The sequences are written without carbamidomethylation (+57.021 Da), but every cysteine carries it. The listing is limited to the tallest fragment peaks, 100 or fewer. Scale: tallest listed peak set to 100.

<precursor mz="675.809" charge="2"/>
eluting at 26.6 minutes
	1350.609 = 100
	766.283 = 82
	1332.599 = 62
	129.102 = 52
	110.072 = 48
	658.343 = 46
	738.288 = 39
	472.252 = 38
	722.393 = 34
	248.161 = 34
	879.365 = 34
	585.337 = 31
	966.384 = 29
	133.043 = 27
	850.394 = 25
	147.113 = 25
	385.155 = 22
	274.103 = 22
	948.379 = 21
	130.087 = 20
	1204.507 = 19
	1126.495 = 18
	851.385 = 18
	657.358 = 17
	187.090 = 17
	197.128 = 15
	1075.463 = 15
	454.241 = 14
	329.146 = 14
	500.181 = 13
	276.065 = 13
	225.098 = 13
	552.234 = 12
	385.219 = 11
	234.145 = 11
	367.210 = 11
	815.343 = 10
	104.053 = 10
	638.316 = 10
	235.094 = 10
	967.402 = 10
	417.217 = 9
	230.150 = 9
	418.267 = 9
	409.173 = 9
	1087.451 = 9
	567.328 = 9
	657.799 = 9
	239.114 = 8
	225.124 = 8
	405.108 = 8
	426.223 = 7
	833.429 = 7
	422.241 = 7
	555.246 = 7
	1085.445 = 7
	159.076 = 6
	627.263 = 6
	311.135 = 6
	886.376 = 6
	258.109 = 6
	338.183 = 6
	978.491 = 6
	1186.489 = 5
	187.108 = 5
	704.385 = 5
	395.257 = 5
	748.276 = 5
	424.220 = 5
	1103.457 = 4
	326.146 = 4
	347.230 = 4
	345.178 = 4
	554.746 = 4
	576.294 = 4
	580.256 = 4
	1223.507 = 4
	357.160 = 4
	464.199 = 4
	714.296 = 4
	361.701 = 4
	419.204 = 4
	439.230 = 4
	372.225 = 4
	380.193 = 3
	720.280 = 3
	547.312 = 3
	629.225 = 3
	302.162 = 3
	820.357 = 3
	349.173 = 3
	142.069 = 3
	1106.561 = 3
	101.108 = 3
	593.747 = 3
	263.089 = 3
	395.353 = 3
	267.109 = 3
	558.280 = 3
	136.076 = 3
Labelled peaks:
* 147.11 = y1 +K
* 248.16 = y2 +T
* 385.22 = y3 +H
* 472.25 = y4 +S
* 585.34 = y5 +L
* 722.39 = y6 +H
* 361.70 = y6++
* 426.22 = y7++ +E
* 1126.50 = y9 +CD
* 225.12 = b2 +(-17.03)-QL
* 385.16 = b3 +C
* 500.18 = b4 +D
* 629.23 = b5 +E
* 766.28 = b6 +H
* 879.37 = b7 +L
* 1103.46 = b9 +SH
* 552.23 = b9++
* 1204.51 = b10 +T
* 129.10 = y1-H2O
* 130.09 = y1-NH3
* 230.15 = y2-H2O
* 367.21 = y3-H2O
* 454.24 = y4-H2O
* 567.33 = y5-H2O
* 704.39 = y6-H2O
* 833.43 = y7-H2O
* 417.22 = y7-H2O++
* 554.75 = y9-H2O++
* 748.28 = b6-H2O
* 948.38 = b8-H2O
* 1085.45 = b9-H2O
* 1186.49 = b10-H2O
* 593.75 = b10-H2O++
* 197.13 = a2
* 357.16 = a3
* 738.29 = a6
* 1075.46 = a9
* 1350.61 = prec
* 225.10 = int. SH
* 239.11 = int. HT
* 267.11 = int. EH
* 276.07 = int. CD
* 326.15 = int. SHT
* 338.18 = int. HLS
* 380.19 = int. EHL
* 405.11 = int. CDE
* 439.23 = int. LSHT
* 101.11 = Imm-K
* 110.07 = Imm-H
* 133.04 = Imm-C(cam)
Leading candidate: (-17.03)-QLCDEHLSHTK (0.99)
PTMs: cyclisation to pyroglutamate on the N-terminus
Monoisotopic mass: 1349.6034 Da
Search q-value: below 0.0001
Source protein: Transcription elongation factor GreA (greA, A0A0B7GV08)
Protein positions: 52-62
Neutral mass: 1349.603 Da
Order not fixed by the main ion series: Q1-L2
Probably mixed in: MMNSATSYDSDK [z=2] - b2 263.09, y3 349.17, y4 464.20, y5 627.26, y6 714.30, y7 815.34, y8 886.38, y10 1087.45

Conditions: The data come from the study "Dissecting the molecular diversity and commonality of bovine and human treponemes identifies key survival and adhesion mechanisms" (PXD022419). Sample details: organism: Treponema phagedenis; material: cell pellet. The enzyme used for digestion was trypsin. Analysis was carried out on Q Exactive.